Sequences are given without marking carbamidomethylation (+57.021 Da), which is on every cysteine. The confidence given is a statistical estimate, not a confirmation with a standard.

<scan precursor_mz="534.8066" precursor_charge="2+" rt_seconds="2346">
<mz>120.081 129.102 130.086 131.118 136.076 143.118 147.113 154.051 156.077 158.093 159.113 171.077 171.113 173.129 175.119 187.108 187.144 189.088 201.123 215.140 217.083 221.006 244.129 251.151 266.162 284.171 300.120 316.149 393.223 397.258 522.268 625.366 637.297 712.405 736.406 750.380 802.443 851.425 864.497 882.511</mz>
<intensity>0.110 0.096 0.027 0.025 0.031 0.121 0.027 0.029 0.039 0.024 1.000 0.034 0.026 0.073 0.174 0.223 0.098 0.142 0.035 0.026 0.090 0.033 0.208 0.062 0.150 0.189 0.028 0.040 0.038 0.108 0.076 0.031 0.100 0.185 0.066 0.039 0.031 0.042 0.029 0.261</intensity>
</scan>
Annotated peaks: 147.113: y1; 284.171: y2; 397.258: y3; 625.366: y5; 712.405: y6; 882.511: y8; 187.108: b2; 244.129: b3; 129.102: y1-H2O; 130.086: y1-NH3; 266.162: y2-H2O; 864.497: y8-H2O; 159.113: a2; 143.118: int GL-CO; 171.113: int GL; 173.129: int LS-CO; 201.123: int LS; 251.151: int LH; 316.149: int SLD
ID: SVGLSLDLHK
ID confidence: near certain, 99%
Monoisotopic mass: 1067.5975 Da; Share of listed intensity explained: 69%; Observed mass: 1067.599 Da

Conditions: The biological source of the sample is Arabidopsis thaliana. Recorded for this sample: material: seedlings; time: 10 days growth; medium: liquid half-strength Murashige and Skoog with 1% sucrose; extract: microsomal fraction, anti-GFP immunoprecipitation. Proteins were subjected to digestion with trypsin. Note that the data were acquired on Q Exactive HF with HCD fragmentation.